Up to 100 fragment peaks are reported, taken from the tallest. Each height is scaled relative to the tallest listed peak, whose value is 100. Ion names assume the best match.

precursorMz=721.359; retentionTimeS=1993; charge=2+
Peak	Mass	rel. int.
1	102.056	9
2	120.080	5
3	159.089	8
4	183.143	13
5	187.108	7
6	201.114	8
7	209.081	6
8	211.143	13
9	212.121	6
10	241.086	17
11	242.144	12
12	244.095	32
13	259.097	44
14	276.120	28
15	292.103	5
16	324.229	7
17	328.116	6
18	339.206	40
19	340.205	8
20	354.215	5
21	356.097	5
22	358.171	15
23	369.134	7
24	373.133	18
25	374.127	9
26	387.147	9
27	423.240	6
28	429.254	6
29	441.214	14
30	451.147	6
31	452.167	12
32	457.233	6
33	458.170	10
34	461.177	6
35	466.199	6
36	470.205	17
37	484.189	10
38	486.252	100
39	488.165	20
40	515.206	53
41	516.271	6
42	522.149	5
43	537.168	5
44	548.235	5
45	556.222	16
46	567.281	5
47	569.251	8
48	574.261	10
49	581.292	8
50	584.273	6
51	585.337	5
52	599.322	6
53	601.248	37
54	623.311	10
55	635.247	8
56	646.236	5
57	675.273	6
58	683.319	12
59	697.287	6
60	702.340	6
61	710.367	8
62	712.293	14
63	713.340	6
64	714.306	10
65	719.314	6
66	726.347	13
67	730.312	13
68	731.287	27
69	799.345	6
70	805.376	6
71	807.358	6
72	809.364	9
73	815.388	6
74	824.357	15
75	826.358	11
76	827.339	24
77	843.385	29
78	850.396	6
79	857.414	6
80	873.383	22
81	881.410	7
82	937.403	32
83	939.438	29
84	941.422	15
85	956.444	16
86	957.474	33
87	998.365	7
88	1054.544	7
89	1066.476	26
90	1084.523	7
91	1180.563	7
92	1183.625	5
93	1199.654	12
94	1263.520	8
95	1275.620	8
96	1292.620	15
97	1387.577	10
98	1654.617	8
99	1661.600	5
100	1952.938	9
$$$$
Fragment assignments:
y2 +QE: 276.12
y4 +PI: 486.25
b2 +NE: 244.10
b3 +E: 373.13
b4 +D: 488.17
b5 +I: 601.25
b7 +EI: 843.39
b8 +I: 956.44
y2-NH3: 259.10
b7-NH3: 826.36
b8-NH3: 939.44
IIP internal: 324.23
PIQ internal: 339.21
immonium E: 102.06
Match: NEEDIEIIPIQE, 0.99
Elemental formula: C62H100N14O25 | Calculated mass: 1440.6984 Da | Bond coverage: 7 of 11 | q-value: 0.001 | Protein match: B-lymphocyte antigen CD20 (MS4A1, P11836) | Protein positions: 258-269 | Observed mass: 1440.703 Da | Order not shown by the fragments: N1-E2, E6-I7, P9-I10, Q11-E12

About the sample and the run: The sample was taken from Homo sapiens. Experimental condition: run type: fraction series; strain: IHW09031; material: HLA-homozygous B lymphoblastoid cells; medium: RPMI with 15% fetal bovine serum and sodium pyruvate; extract: HLA-DQ-bound peptides (SPVL3 antibody affinity eluate); fraction: RP-HPLC fraction 23. The samples were not digested with a protease. Instrument for these spectra: TripleTOF 5600.